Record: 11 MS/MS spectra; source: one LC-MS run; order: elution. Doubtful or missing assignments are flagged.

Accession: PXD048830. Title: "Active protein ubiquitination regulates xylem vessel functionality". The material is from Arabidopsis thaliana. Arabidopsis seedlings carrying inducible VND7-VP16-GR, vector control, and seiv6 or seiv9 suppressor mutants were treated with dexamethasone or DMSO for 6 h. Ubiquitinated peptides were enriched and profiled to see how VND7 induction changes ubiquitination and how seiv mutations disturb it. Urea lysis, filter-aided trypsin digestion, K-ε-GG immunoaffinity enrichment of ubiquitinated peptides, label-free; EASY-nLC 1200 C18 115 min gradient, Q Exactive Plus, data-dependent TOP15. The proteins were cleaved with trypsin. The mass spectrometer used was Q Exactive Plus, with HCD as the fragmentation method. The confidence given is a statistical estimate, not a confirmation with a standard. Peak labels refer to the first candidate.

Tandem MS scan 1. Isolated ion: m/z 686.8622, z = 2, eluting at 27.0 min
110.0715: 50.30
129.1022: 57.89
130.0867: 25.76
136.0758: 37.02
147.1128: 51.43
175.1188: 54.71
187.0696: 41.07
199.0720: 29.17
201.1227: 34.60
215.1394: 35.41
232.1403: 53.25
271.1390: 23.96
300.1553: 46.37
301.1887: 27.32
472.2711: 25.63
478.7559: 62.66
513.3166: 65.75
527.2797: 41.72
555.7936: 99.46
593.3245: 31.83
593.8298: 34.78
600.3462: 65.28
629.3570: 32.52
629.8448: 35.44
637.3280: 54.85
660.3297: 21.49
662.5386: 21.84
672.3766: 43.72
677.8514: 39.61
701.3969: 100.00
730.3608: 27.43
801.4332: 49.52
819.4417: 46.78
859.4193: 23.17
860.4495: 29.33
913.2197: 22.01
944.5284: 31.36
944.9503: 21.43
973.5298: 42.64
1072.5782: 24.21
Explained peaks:
* 175.1188 = y_1
* 232.1403 = y_2
* 513.3166 = y_5
* 600.3462 = y_6
* 701.3969 = y_7
* 472.2711 = y_8 2+
* 1072.5782 = y_9
* 593.3245 = y_10 2+
* 187.0696 = b_2
* 300.1553 = b_3
* 859.4193 = b_7
* 677.8514 = prec-NH3 2+
* 593.8298 = y_10 2+ isotope
Putative peptide: GELEK(gg)TSPALGR picked at isotope +1
P(correct): 99%
Calculated monoisotopic mass: 1370.7154 Da; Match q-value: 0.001

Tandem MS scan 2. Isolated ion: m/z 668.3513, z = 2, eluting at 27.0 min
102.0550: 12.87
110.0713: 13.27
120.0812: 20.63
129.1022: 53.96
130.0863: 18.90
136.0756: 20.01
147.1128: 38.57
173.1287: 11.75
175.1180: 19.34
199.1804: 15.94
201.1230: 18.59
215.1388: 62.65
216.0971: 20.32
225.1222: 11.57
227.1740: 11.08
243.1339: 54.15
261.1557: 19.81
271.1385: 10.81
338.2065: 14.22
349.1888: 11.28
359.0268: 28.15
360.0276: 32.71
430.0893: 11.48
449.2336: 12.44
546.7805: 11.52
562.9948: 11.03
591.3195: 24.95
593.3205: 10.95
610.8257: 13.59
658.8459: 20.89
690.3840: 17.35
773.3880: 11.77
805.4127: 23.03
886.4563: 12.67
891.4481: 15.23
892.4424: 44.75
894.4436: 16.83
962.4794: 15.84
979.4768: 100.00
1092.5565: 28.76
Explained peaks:
* 175.1180 = y_1
* 591.3195 = y_4
* 690.3840 = y_5
* 805.4127 = y_6
* 892.4424 = y_7
* 979.4768 = y_8
* 1092.5565 = y_9
* 546.7805 = y_9 2+
* 243.1339 = b_2
* 225.1222 = b_2-H2O
* 338.2065 = b_3-H2O
* 102.0550 = a_1
* 215.1388 = a_2
* 658.8459 = prec-H2O 2+
* 173.1287 = int(LS-CO)
* 199.1804 = int(LL-CO)
* 201.1230 = int(LS)
* 227.1740 = int(LL)
Putative peptide: ELLSSDVSSK(gg)R picked at isotope +1
P(correct): 99%
Calculated monoisotopic mass: 1333.6838 Da; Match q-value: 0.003

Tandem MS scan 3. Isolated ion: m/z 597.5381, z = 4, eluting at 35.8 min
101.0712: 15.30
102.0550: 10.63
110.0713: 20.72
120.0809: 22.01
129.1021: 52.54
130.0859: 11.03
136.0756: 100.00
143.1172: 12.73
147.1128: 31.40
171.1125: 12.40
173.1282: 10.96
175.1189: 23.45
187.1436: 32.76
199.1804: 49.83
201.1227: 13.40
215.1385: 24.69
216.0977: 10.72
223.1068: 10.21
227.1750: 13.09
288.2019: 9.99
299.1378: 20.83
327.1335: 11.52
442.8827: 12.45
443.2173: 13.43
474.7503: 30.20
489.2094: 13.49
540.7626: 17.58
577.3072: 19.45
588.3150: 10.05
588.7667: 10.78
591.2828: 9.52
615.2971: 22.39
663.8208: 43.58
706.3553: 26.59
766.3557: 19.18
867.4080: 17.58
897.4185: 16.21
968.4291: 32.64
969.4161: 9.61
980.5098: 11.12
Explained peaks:
* 175.1189 = y_1
* 615.2971 = y_10 2+
* 663.8208 = y_11 2+
* 442.8827 = y_11 3+
* 897.4185 = b_9
* 171.1125 = a_2
* 102.0550 = immonium E
* 110.0713 = immonium H
* 136.0756 = immonium Y
* 443.2173 = y_11 3+ isotope
Putative peptide: TPPTNASLDYPSADSEHVSK(gg)R picked at isotope +1
P(correct): 55%
Alternatives: none of these, 45%

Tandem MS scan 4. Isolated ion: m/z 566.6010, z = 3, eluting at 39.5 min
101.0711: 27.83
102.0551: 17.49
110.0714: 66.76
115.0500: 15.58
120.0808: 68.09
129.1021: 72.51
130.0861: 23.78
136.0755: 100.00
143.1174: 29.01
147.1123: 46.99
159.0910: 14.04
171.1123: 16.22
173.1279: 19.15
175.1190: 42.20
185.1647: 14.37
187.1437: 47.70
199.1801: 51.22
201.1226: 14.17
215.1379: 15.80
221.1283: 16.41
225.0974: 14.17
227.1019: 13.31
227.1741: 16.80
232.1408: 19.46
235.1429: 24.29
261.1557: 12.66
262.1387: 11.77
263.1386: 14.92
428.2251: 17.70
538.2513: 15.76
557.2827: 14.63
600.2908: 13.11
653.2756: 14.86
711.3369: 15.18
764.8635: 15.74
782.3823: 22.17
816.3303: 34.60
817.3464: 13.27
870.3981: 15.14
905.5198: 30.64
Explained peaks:
* 147.1123 = y_1
* 262.1387 = y_2
* 538.2513 = y_4
* 653.2756 = y_5
* 816.3303 = y_6
* 428.2251 = b_3
* 263.1386 = b_4 2+
* 711.3369 = b_6
* 782.3823 = b_7
* 129.1021 = y_1-H2O
* 130.0861 = y_1-NH3
* 101.0711 = immonium Q
* 102.0551 = immonium E
* 120.0808 = immonium F
* 136.0755 = immonium Y
Putative peptide: K(gg)GQPEGAVYDFEDK picked at isotope +1
P(correct): 99%
Calculated monoisotopic mass: 1695.7740 Da; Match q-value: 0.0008

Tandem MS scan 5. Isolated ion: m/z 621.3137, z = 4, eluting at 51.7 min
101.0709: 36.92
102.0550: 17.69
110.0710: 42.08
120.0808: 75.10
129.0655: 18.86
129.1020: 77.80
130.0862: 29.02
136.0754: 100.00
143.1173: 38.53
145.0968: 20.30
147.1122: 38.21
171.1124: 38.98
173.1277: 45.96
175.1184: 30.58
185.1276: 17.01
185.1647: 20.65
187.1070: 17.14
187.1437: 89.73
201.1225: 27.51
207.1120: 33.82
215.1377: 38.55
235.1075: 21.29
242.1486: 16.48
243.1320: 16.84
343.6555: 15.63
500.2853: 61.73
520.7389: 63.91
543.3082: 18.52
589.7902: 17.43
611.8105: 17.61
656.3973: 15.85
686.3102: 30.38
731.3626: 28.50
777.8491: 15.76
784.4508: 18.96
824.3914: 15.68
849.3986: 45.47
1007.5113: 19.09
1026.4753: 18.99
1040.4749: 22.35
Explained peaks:
* 175.1184 = y_1
* 500.2853 = y_4
* 849.3986 = y_7
* 589.7902 = y_9 2+
* 777.8491 = y_13 2+
* 543.3082 = b_5
* 656.3973 = b_6
* 784.4508 = b_7
* 101.0709 = immonium Q
* 102.0550 = immonium E
* 120.0808 = immonium F
Putative peptide: KITAELQAASSSDSK(gg)SFDPVER picked at isotope +2
P(correct): 90%
Calculated monoisotopic mass: 2479.2191 Da; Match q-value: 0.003

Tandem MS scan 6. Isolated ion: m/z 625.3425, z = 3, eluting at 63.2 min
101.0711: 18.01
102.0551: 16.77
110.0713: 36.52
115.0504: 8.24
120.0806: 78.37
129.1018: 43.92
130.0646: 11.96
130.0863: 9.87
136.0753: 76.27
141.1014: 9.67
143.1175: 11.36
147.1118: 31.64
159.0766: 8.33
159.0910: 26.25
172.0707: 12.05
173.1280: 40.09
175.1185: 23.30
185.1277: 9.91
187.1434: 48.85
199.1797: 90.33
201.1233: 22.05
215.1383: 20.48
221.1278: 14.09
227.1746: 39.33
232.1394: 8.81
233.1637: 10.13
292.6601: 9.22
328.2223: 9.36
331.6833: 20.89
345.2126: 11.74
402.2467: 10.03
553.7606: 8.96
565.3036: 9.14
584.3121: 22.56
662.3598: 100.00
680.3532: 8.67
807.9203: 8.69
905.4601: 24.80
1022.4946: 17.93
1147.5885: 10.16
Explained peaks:
* 175.1185 = y_1
* 402.2467 = y_3
* 565.3036 = y_4
* 662.3598 = y_5
* 331.6833 = y_5 2+
* 905.4601 = y_7
* 1147.5885 = y_8
* 227.1746 = b_2
* 328.2223 = b_3
* 199.1797 = a_2
* 172.0707 = int(NG)
* 173.1280 = int(TV-CO)
* 187.1434 = int(LT-CO)
* 201.1233 = int(TV)
* 215.1383 = int(LT)
* 101.0711 = immonium Q
* 136.0753 = immonium Y
* 159.0910 = immonium W
Putative peptide: LLTVNGQK(gg)GWPYVQR picked at isotope +1
P(correct): 95%
Calculated monoisotopic mass: 1872.0006 Da; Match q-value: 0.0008

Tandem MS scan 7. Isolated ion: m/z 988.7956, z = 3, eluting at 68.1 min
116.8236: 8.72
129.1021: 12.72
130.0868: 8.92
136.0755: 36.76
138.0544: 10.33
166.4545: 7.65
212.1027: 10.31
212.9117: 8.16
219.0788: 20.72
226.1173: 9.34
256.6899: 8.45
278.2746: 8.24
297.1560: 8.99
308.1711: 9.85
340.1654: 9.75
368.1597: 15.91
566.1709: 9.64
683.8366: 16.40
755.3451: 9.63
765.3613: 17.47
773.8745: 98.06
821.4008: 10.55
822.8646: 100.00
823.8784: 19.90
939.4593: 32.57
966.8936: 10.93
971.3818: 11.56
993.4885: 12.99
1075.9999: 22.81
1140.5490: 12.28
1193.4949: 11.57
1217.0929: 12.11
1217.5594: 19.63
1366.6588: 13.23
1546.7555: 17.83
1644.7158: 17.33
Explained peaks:
* 993.4885 = y_9
* 1140.5490 = y_10
* 1366.6588 = y_12
* 683.8366 = y_12 2+
* 368.1597 = b_3
* 129.1021 = y_1-H2O
* 130.0868 = y_1-NH3
* 340.1654 = a_3
* 136.0755 = immonium Y
Putative peptide: FGYYPGGAPGSYPAPNPEFSTGNK(gg)TGSK picked at isotope +2
P(correct): 35%
Alternatives: FGYYPGGAPGSYPAPN(deam)PEFSTGNK(gg)TGSK picked at isotope +1, 20%; none of these, 45%

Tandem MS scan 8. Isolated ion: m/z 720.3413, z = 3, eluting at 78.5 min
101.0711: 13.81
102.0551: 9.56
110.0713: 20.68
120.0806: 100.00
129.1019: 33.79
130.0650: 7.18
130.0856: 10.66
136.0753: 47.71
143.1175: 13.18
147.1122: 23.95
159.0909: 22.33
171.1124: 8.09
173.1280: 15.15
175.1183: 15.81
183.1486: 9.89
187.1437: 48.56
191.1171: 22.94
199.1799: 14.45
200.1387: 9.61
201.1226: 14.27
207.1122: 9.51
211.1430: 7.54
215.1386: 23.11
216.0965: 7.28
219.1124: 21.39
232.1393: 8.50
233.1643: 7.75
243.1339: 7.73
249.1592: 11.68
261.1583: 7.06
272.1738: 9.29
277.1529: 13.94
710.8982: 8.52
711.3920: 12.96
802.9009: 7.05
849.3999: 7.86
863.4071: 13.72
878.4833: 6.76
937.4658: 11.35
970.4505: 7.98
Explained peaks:
* 147.1122 = y_1
* 863.4071 = y_8
* 970.4505 = y_16 2+
* 219.1124 = b_2
* 129.1019 = y_1-H2O
* 130.0856 = y_1-NH3
* 191.1171 = a_2
* 101.0711 = immonium Q
* 102.0551 = immonium E
* 120.0806 = immonium F
* 159.0909 = immonium W
Putative peptide: FALESFWDGK(gg)SSADDLQK picked at isotope +1
P(correct): 60%
Alternatives: none of these, 40%

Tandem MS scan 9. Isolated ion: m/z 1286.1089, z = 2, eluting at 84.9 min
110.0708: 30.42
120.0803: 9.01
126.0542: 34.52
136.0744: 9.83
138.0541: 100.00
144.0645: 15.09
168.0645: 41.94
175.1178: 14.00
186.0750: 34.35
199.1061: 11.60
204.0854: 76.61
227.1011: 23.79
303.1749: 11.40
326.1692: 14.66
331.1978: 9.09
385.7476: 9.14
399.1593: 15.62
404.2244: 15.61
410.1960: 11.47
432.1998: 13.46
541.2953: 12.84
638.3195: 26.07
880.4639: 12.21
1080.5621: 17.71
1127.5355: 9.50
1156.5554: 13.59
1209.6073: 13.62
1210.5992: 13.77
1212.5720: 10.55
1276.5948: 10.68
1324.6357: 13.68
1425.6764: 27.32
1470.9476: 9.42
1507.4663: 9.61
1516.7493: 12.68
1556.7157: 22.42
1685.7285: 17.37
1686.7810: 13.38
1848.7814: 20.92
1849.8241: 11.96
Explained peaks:
* 175.1178 = y_1
* 303.1749 = y_3
* 404.2244 = y_4
* 638.3195 = y_6
* 880.4639 = y_7
* 1080.5621 = y_9
* 1209.6073 = y_10
* 1324.6357 = y_11
* 1425.6764 = y_12
* 1556.7157 = y_13
* 541.2953 = b_6-H2O
* 1276.5948 = prec-H2O 2+
* 120.0803 = immonium F
* 136.0744 = immonium Y
Putative peptide: STGISLYYEMTDESLK(gg)SFTGAR picked at isotope +1
P(correct): 90%
Calculated monoisotopic mass: 2569.2006 Da; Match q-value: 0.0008; Taxon: Arabidopsis thaliana

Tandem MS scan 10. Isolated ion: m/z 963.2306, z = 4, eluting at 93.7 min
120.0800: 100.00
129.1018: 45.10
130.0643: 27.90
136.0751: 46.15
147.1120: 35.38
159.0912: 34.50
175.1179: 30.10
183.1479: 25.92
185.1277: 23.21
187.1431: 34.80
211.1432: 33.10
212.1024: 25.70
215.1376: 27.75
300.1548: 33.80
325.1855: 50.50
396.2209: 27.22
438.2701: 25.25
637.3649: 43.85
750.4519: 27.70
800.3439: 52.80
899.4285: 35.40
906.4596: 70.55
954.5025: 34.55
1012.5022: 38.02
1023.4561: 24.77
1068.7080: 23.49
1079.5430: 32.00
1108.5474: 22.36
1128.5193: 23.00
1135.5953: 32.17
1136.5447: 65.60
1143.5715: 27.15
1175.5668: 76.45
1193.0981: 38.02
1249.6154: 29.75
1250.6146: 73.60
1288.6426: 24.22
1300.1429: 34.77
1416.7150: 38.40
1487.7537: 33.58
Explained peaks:
* 147.1120 = y_1
* 1135.5953 = y_20 2+
* 1193.0981 = y_21 2+
* 1250.6146 = y_22 2+
* 1300.1429 = y_23 2+
* 185.1277 = b_2
* 300.1548 = b_3
* 1023.4561 = b_11
* 1136.5447 = b_12
* 1249.6154 = b_13
* 129.1018 = y_1-H2O
* 1108.5474 = a_12
* 212.1024 = int(GPG)
* 120.0800 = immonium F
* 159.0912 = immonium W
Putative peptide: ALDWGPGGGPDLIVDDGGDATLLIHEGVK(gg)AEEIFEK picked at isotope +2
P(correct): 90%
Calculated monoisotopic mass: 3846.8952 Da; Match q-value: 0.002

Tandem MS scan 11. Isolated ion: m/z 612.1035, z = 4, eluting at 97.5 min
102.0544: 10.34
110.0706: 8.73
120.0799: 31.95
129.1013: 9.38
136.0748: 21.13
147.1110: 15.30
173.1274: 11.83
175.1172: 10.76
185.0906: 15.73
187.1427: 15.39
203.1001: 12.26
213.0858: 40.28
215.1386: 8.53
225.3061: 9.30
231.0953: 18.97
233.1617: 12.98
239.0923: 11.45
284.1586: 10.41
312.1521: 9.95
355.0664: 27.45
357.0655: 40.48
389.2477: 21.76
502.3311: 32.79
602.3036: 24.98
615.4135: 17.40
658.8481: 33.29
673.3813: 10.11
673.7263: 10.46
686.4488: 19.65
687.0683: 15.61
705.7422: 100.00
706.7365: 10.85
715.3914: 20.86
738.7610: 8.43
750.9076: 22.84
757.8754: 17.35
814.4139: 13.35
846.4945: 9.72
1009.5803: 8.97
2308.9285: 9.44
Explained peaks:
* 147.1110 = y_1
* 389.2477 = y_2
* 502.3311 = y_3
* 615.4135 = y_4
* 686.4488 = y_5
* 1009.5803 = y_16 2+
* 705.7422 = y_17 3+
* 738.7610 = y_18 3+
* 231.0953 = b_2
* 129.1013 = y_1-H2O
* 213.0858 = b_2-H2O
* 312.1521 = b_3-H2O
* 757.8754 = b_13-H2O 2+
* 814.4139 = b_14-H2O 2+
* 102.0544 = a_1
* 203.1001 = a_2
* 110.0706 = immonium H
Putative peptide: ETVPDLVNHLREEILALIK(gg)K picked at isotope +1
P(correct): 90%
Calculated monoisotopic mass: 2443.3799 Da; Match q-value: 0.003; Taxon: Arabidopsis thaliana